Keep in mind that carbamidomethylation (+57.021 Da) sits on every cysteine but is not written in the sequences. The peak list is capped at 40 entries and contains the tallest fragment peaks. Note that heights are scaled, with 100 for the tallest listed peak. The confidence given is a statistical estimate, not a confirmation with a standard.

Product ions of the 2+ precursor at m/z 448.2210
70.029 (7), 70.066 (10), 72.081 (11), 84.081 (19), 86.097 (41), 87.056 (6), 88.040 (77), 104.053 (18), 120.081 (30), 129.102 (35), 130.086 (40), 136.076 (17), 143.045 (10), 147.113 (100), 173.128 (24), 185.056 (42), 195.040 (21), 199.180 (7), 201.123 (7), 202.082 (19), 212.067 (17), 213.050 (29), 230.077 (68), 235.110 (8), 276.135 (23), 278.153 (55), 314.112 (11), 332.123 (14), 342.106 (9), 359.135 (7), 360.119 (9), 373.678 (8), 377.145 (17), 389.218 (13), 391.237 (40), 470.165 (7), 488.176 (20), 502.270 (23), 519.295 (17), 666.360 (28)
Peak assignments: 84.08 immonium K-17, 86.10 immonium L/I, 87.06 immonium N, 88.04 a1, 104.05 immonium M, 120.08 immonium F, 129.10 y1-18, 130.09 y1-17, 147.11 y1, 202.08 a2, 212.07 b2-18, 213.05 b2-17, 230.08 b2, 276.14 int. FQ, 278.15 y2, 359.14 b3-18, 360.12 b3-17, 377.15 b3, 389.22 int. FQL, 391.24 y3, 488.18 b4-17, 502.27 y4-17, 519.30 y4, 666.36 y5
Proposed sequence: DNFQLMK, probability 99%
PTMs: none
Intensity explained: 78%
From protein: Piwi (PSYICH_LOCUS14431, A0A9P0D8T4)
Taxon: Psylliodes chrysocephalus
Observed mass: 894.427 Da

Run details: Sampled organism(s): Psylliodes chrysocephalus. Cleaved with trypsin. Which instrument and fragmentation? Q Exactive and HCD.